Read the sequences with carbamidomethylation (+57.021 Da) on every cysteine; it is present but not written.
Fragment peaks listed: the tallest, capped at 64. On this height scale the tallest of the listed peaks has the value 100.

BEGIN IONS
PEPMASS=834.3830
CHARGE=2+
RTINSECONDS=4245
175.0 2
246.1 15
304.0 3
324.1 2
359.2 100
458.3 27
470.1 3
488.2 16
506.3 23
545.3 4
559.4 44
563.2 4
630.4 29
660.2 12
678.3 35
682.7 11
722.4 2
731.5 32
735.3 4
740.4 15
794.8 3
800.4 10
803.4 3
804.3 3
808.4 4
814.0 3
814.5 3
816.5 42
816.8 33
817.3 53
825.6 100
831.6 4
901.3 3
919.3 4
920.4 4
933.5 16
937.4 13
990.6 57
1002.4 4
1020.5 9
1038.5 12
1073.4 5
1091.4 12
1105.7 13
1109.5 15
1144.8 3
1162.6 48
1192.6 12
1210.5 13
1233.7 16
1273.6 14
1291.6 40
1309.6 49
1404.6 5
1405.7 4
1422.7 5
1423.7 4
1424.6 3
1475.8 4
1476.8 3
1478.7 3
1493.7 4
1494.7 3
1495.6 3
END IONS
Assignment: TSDMAGDGTTTATVLAR
Confidence in the match: 0.99
Other contenders: none close
Theoretical neutral mass: 1666.7832 Da | Cleavages seen: 14 of 16 | Source protein: Chaperonin GroEL (groEL, S7TX77) | Location: 80-96 | Neutral mass: 1666.751 Da | Order taken from the database: T1-S2
Peak assignments: 175.0 y1 | 246.1 y2 | 359.2 y3 | 458.3 y4 | 559.4 y5 | 630.4 y6 | 731.5 y7 | 933.5 y9 | 990.6 y10 | 1105.7 y11 | 1162.6 y12 | 1233.7 y13 | 740.4 y15^2 | 304.0 b3 | 506.3 b5 | 563.2 b6 | 678.3 b7 | 735.3 b8 | 937.4 b10 | 1038.5 b11 | 1109.5 b12 | 1210.5 b13 | 1309.6 b14 | 1422.7 b15 | 1493.7 b16 | 814.5 y8-H2O | 1144.8 y12-H2O | 488.2 b5-H2O | 545.3 b6-H2O | 660.2 b7-H2O | 919.3 b10-H2O | 1020.5 b11-H2O | 1091.4 b12-H2O | 1192.6 b13-H2O | 1291.6 b14-H2O | 1404.6 b15-H2O | 1475.8 b16-H2O | 808.4 a9 | 825.6 precursor-H2O^2 | 1423.7 b15 iso1 | 1476.8 b16-H2O iso1 | 1494.7 b16 iso1

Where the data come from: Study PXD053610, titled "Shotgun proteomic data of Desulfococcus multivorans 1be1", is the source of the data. Sample organism: Desulfococcus multivorans DSM 2059. Sample details: strain: 1be1 (DSM 2059); material: cells; extract: whole-cell lysate, tryptic digest (soluble proteins, shotgun). The proteins had been digested by trypsin. Instrument = Bruker Daltonics amaZon series. Expect fragment mass errors of up to 0.5 m/z.